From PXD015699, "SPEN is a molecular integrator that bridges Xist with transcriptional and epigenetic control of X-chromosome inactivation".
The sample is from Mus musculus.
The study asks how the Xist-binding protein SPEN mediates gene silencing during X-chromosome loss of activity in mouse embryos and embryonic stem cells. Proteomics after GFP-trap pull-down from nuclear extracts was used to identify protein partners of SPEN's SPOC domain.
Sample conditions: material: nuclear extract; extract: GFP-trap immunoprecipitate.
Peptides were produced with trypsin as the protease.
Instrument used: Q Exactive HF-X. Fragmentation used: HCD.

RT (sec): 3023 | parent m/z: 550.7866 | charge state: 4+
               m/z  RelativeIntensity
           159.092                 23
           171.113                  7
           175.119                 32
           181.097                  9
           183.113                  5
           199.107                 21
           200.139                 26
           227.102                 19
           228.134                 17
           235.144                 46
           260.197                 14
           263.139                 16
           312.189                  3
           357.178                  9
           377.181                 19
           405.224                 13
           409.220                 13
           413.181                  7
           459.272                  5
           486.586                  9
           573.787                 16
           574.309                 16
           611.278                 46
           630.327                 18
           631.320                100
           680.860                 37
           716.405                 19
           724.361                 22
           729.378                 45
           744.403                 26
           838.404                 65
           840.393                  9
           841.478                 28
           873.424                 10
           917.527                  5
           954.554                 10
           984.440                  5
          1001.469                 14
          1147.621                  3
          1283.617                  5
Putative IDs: {"NLEPEWAAAATEVKEQTKGK": "90%"}
Modifications: none
Monoisotopic mass: 2199.1172 Da
Error: +0.1 ppm
Cleavages seen: 6 of 19
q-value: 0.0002
Protein: Protein disulfide-isomerase A6 (Pdia6, Q922R8)
Position in protein: 195-214
Fragment ions: y8 at 917.527, y8^2 at 459.272, y10 at 1147.621, y10^2 at 574.309, y14^2 at 716.405, b2 at 228.134, b3 at 357.178, b7 at 840.393, a2 at 200.139, Imm-W at 159.092
Probably co-isolated: VYNISDFSR, 2+, precursor 550.77. Ions: y1 at 175.119, b2 at 263.139, b3 at 377.181, y3 at 409.220, y5 at 611.278, y6 at 724.361, y7 at 838.404, y8 at 1001.469